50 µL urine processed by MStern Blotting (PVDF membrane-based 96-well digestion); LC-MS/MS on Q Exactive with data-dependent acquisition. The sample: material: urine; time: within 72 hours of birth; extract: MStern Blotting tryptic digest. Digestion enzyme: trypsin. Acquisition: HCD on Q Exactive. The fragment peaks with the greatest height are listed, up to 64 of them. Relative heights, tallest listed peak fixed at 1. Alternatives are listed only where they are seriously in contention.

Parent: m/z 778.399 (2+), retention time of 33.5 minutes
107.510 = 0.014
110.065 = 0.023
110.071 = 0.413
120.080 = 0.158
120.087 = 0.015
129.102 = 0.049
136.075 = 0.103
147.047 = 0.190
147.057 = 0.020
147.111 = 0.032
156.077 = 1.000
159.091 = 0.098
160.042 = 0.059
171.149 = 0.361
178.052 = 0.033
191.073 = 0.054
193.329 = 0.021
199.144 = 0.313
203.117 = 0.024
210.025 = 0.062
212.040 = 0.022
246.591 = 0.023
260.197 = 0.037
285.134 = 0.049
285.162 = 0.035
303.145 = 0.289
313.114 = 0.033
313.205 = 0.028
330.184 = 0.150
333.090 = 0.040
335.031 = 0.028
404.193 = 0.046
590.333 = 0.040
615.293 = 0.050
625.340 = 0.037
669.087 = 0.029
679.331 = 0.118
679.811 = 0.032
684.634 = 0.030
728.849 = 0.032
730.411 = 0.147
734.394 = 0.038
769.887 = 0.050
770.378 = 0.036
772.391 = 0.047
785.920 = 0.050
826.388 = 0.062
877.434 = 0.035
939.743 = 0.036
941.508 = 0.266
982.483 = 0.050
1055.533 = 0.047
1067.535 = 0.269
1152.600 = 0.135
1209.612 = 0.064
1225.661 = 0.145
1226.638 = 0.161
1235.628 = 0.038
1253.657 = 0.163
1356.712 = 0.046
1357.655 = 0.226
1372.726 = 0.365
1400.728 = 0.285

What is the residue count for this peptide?
A total of 13 residues.

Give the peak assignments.
- y1 +H, 156.077
- y2 +F, 303.145
- y3 +T, 404.193
- y5 +PN, 615.293
- y7 +PN, 826.388
- y8 +R, 982.483
- y11 +MMI, 1357.655
- y11^2, 679.331
- b2 +VV, 199.144
- b3 +M, 330.184
- b6 +MIR, 730.411
- b8 +PN, 941.508
- b10 +PN, 1152.600
- b11 +T, 1253.657
- b12 +F, 1400.728
- y2-H2O, 285.134
- b11-H2O, 1235.628
- a2, 171.149
- a11, 1225.661
- a12, 1372.726
- prec-NH3^2, 769.887
- Imm-H, 110.071
- Imm-F, 120.080

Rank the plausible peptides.
VVMMIRPNPNTFH
Confidence: high, 99%
Not ruled out: nothing close

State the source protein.
Angiopoietin-related protein 2 (ANGPTL2, Q9UKU9), residues 481 to 493.

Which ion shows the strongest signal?
It is y1 at m/z 156.077: the last residue (H), charge 1+.